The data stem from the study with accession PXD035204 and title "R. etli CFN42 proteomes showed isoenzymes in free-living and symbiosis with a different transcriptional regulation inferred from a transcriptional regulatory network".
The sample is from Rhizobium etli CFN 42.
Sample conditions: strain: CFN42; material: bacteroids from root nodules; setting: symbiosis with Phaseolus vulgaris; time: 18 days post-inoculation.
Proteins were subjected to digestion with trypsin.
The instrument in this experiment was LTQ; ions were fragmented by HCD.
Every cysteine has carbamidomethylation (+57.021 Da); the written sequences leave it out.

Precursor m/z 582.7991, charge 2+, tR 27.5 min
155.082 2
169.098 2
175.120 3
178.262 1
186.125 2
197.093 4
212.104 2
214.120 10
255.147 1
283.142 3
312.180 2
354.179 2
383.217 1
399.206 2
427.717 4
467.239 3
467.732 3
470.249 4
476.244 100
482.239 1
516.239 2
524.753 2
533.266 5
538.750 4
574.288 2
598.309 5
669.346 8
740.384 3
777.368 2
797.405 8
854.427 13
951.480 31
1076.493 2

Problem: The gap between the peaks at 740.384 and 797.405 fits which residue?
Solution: The step is 57.021; glycine (G) has residue mass 57.021 and matches it.

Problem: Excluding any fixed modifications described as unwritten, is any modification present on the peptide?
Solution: No, none to report.

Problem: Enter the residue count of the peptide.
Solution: It contains 12 residues.

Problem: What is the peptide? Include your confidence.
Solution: VNPGGAAQSAHR (confidence 99%)

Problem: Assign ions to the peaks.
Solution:
y10++ 476.244
y10+ 951.480
y9+ 854.427
b2+ 214.120
y6+ 669.346
y8+ 797.405
y5+ 598.309
y11++ 533.266
y4+ 470.249
y9++ 427.717
b2-NH3+ 197.093
y7+ 740.384
internal PGGA 283.142
y1+ 175.120
y10-NH3++ 467.732
y10-H2O++ 467.239
parent-NH3++ 574.288
y8++ 399.206
internal NP 212.104
internal PGGAA 354.179
y11-NH3++ 524.753
y2+ 312.180
internal PG 155.082
a2+ 186.125
y3+ 383.217
internal PGGAAQ 482.239

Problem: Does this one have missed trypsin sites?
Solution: None present.

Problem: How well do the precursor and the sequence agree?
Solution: The theoretical value, m/z 582.7971, yields a relative error of +3.5 ppm.